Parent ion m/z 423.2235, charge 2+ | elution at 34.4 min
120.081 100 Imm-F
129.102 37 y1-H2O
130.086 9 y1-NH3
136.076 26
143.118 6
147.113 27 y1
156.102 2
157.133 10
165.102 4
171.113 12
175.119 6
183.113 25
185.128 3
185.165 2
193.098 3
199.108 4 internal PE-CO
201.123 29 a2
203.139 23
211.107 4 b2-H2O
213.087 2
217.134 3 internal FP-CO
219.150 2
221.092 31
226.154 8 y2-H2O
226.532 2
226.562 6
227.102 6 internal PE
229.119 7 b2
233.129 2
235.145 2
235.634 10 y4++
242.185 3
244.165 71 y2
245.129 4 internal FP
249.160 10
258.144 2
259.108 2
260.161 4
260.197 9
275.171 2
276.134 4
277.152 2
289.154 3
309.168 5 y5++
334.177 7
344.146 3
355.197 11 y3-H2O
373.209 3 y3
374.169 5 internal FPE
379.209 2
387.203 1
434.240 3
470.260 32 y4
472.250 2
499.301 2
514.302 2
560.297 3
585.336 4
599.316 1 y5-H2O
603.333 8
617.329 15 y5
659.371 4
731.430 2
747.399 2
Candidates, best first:
1. EVFPEPK | high, 98%
Mods: none | Monoisotopic mass: 844.4331 Da | Precursor mass error: -0.7 ppm | Explained intensity: 61% | Backbone bonds with an ion: 5 of 6 | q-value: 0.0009 | Protein: Tryptophan--tRNA ligase (Ferpe_1523, H9UDJ8) | Observed mass: 844.432 Da | Residues whose order the peaks leave open: E1-V2

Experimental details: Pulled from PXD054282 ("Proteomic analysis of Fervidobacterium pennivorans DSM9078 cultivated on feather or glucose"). organism=Fervidobacterium pennivorans DSM 9078. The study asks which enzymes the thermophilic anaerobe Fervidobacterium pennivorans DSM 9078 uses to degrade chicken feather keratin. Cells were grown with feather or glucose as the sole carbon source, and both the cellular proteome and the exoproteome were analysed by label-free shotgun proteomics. Sample conditions: strain: DSM 9078; genome: CP003260. Protease for the digest: trypsin. Mass spectrometer: Orbitrap Exploris 480.